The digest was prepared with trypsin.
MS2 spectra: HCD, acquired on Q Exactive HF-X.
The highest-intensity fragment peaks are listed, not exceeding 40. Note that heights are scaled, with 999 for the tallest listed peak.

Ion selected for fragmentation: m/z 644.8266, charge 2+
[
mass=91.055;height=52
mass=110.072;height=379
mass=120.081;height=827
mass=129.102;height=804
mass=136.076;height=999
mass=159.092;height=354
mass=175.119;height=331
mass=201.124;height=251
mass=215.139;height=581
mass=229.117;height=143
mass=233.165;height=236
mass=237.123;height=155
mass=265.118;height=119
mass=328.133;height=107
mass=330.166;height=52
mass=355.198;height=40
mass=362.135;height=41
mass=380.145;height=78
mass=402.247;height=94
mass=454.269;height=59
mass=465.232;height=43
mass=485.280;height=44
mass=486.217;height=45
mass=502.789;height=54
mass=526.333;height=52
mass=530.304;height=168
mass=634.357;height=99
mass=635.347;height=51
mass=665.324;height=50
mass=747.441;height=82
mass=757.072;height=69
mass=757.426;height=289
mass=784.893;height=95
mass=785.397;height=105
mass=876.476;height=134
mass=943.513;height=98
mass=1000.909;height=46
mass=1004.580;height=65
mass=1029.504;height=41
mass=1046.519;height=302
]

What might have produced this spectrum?
EICWNLQNIR
Probability correct: 99%
Other possibilities: none

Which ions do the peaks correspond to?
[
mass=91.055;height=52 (unassigned)
mass=110.072;height=379 (unassigned)
mass=120.081;height=827 (unassigned)
mass=129.102;height=804 (unassigned)
mass=136.076;height=999 (unassigned)
mass=159.092;height=354 (Imm-W)
mass=175.119;height=331 (y1+)
mass=201.124;height=251 (unassigned)
mass=215.139;height=581 (a2+)
mass=229.117;height=143 (unassigned)
mass=233.165;height=236 (unassigned)
mass=237.123;height=155 (unassigned)
mass=265.118;height=119 (unassigned)
mass=328.133;height=107 (b3-H2O+)
mass=330.166;height=52 (unassigned)
mass=355.198;height=40 (unassigned)
mass=362.135;height=41 (unassigned)
mass=380.145;height=78 (unassigned)
mass=402.247;height=94 (y3+)
mass=454.269;height=59 (unassigned)
mass=465.232;height=43 (unassigned)
mass=485.280;height=44 (unassigned)
mass=486.217;height=45 (unassigned)
mass=502.789;height=54 (unassigned)
mass=526.333;height=52 (unassigned)
mass=530.304;height=168 (y4+)
mass=634.357;height=99 (unassigned)
mass=635.347;height=51 (unassigned)
mass=665.324;height=50 (unassigned)
mass=747.441;height=82 (unassigned)
mass=757.072;height=69 (unassigned)
mass=757.426;height=289 (y6+)
mass=784.893;height=95 (unassigned)
mass=785.397;height=105 (unassigned)
mass=876.476;height=134 (unassigned)
mass=943.513;height=98 (y7+)
mass=1000.909;height=46 (unassigned)
mass=1004.580;height=65 (unassigned)
mass=1029.504;height=41 (y8-NH3+)
mass=1046.519;height=302 (y8+)
]

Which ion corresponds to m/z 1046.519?
At m/z 1046.519 the ion is y8+, which denotes the last 8 residues (CWNLQNIR), charge 1+.

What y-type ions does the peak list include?
y1, y3, y4, y6, y7 and y8.